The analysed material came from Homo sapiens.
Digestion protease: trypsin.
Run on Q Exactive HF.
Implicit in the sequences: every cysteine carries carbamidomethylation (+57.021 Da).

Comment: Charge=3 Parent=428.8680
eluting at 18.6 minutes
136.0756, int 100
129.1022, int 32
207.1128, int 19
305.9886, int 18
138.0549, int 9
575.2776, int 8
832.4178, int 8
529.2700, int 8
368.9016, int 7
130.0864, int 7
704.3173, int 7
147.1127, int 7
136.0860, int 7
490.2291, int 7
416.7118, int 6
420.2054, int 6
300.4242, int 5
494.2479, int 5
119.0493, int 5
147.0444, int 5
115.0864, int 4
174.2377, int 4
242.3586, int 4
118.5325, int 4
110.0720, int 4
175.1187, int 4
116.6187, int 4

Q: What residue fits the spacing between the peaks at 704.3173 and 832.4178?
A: For a gap of 128.1005, the match is lysine (K), with residue mass 128.0950.

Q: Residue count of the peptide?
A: 11 residues long.

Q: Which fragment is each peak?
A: y1 +K (147.1127), y5 (575.2776), y6 +E (704.3173), y7 +K (832.4178), y7^2 (416.7118), y8^2 +M(ox) (490.2291), y1-18 (129.1022), y1-17 (130.0864), a2 (207.1128), imm. Y (136.0756)

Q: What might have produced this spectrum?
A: {"YAAM(ox)KEGNQEK": 0.99}

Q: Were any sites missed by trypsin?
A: Cleavage did not occur after K5; the total is 1.

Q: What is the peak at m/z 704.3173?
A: Peak m/z 704.3173 -> y6: the last 6 residues (EGNQEK), charge 1+.

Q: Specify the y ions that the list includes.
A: y1, y5, y6, y7 and y8.